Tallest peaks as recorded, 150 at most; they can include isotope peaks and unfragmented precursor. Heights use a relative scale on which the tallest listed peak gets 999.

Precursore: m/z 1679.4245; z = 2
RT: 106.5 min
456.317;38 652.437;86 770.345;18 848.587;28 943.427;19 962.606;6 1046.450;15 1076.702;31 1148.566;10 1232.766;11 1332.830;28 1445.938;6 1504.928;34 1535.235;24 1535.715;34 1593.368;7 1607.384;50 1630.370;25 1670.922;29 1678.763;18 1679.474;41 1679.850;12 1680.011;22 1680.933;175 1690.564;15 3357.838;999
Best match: ATLDVDEAGAEASAATGVLIGLTGVLNPVPVPVLK
Estimated confidence: uncertain
Measured neutral mass: 3356.834 Da
Ions assigned: 456.317 (y4); 652.437 (y6 +PV); 962.606 (y9 +NPV); 1332.830 (y13); 1445.938 (y14 +L); 1593.368 (y33++); 943.427 (b10); 1670.922 (p-NH3++); 3357.838 (p)

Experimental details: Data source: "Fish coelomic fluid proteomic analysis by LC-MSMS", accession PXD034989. Peptides were produced with trypsin as the protease. Measurements were performed with timsTOF Pro as the instrument.